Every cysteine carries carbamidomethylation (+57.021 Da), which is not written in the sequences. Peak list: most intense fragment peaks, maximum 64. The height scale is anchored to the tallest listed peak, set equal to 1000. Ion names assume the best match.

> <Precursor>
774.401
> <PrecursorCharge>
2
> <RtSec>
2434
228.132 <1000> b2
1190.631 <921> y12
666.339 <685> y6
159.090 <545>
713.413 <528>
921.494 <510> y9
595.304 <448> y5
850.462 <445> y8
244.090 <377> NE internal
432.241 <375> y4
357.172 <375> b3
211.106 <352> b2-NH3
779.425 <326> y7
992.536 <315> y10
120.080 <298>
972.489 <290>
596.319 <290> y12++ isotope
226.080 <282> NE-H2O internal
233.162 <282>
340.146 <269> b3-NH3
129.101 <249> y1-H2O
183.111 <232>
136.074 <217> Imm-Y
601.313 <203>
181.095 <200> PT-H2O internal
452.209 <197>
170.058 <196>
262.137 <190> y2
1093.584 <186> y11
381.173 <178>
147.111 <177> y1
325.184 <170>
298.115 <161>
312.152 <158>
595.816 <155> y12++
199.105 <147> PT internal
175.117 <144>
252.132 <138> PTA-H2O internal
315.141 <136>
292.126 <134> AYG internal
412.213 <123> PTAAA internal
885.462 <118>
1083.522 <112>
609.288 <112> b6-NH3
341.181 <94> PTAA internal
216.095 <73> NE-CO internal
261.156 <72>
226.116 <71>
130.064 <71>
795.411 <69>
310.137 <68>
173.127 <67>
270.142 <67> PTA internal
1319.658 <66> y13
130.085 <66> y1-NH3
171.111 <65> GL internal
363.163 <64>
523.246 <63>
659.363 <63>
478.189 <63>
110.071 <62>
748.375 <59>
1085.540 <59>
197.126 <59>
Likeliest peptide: INEPTAAALAYGLDK selected as M+1
How sure: 90%
Close rivals: n/a
PTMs: none
Neutral mass: 1546.787 Da (M+1 peak)
Residues whose order the peaks leave open: I1-N2, G12-L13

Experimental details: This sample is of Homo sapiens origin. Fragmentation was done with HCD.